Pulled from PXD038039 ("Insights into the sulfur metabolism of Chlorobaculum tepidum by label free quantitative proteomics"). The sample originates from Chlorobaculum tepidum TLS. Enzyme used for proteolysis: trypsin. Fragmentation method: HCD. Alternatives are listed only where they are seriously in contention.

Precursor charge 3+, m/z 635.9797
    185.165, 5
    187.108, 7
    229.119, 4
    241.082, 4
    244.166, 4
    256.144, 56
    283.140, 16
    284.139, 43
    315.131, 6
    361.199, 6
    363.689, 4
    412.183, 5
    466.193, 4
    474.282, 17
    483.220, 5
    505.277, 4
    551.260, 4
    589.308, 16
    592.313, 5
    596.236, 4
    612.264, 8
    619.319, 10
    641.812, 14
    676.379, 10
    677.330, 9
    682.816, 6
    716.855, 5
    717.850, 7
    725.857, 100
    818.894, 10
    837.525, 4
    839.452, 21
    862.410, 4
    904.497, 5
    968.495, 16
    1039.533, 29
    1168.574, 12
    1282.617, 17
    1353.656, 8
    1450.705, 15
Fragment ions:
int. DL	229.119
int. PW-CO	256.144
int. PAN	283.140
int. PW	284.139
int. ANE	315.131
y(2)	361.199
y(5)++	363.689
int. PANE	412.183
y(3)	474.282
int. PANEA	483.220
y(4)	589.308
int. PANEAE	612.264
y(10)++	641.812
y(11)++	677.330
y(12)-H2O++	716.855
y(12)++	725.857
y(13)++	818.894
y(6)	839.452
y(7)	968.495
y(8)	1039.533
y(9)	1168.574
y(10)	1282.617
y(11)	1353.656
y(12)	1450.705
Suggested sequence: TAPWPANEAELHDLWR (confidence 99%)
Modified residues: none; Chemical formula: C87H124N24O25; Theoretical neutral mass: 1904.9169 Da; Mass error: +0.2 ppm; Share of listed intensity explained: 83%; Bonds covered: 12 of 15; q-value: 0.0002; Protein match: Carboxyl-terminal protease (prc, Q8KDJ6); Organism: Chlorobaculum tepidum; Measured neutral mass: 1904.917 Da; Residues the ladder does not order: T1-P3, W15-R16